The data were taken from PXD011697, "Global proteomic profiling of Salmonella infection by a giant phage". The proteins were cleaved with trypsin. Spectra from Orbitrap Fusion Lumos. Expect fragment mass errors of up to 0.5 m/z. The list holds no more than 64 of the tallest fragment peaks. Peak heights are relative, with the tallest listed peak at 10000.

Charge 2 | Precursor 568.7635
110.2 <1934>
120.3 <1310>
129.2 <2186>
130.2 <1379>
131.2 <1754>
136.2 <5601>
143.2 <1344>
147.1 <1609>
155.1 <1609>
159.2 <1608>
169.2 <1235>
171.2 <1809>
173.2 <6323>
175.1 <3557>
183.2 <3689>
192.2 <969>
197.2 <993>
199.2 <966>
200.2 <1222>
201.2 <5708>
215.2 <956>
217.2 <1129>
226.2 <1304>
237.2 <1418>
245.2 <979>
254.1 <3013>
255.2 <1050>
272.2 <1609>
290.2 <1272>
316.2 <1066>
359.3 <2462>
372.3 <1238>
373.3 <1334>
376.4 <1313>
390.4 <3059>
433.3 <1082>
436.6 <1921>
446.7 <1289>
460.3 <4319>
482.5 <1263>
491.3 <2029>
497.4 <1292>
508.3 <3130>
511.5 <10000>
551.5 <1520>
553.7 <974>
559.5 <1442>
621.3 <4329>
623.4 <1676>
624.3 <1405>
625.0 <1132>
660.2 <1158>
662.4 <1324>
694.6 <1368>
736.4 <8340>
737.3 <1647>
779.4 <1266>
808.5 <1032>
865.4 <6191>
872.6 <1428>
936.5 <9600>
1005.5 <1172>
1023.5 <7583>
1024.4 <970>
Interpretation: LSAEDIW[+31.9898]DR [90%]
Modifications: dioxidation on W7; Mass error: -1.9 ppm; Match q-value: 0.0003; Observed mass: 1135.512 Da
Fragment ions:
- y1, 175.1
- y2, 290.2
- y3, 508.3
- y4, 621.3
- y5, 736.4
- y6, 865.4
- y6(2+), 433.3
- y7, 936.5
- y8, 1023.5
- b2, 201.2
- b3, 272.2
- y8-H2O, 1005.5
- b2-H2O, 183.2
- b3-H2O, 254.1
- a2, 173.2
- y5 isotope, 737.3
- y8 isotope, 1024.4